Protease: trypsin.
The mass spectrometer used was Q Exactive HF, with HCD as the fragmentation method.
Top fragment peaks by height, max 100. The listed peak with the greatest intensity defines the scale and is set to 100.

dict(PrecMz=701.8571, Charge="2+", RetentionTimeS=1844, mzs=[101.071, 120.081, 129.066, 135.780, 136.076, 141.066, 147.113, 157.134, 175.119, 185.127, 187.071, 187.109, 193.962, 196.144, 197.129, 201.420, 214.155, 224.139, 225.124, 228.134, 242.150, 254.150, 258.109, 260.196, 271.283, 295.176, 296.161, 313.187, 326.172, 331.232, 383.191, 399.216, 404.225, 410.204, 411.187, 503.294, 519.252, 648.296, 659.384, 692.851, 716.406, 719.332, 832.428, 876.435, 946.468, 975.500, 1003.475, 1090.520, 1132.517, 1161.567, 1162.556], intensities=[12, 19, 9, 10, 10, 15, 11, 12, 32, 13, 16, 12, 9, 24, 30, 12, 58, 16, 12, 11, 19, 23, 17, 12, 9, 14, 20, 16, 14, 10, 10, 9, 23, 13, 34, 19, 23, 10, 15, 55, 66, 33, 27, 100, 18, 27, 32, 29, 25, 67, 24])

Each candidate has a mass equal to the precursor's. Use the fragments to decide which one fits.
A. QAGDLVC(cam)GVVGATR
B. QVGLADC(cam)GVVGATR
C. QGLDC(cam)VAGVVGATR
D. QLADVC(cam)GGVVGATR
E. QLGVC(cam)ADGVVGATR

Answer D: QLADVC(cam)GGVVGATR. Tally of matched b and y ions: 5 for A, 6 for B, 4 for C, 10 for D and 6 for E.

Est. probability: 0.99
What each peak is: {"101.071": "a1", "129.066": "GA internal", "157.134": "LA-CO internal", "175.119": "y1", "185.127": "LA internal", "187.071": "AD internal", "214.155": "a2", "224.139": "b2-H2O", "225.124": "b2-NH3", "228.134": "VGA internal", "242.150": "b2", "295.176": "b3-H2O", "296.161": "b3-NH3", "313.187": "b3", "404.225": "y4", "410.204": "b4-H2O", "411.187": "b4-NH3", "503.294": "y5", "659.384": "y7", "692.851": "prec-H2O++", "716.406": "y8", "876.435": "y9", "975.500": "y10", "1161.567": "y12"}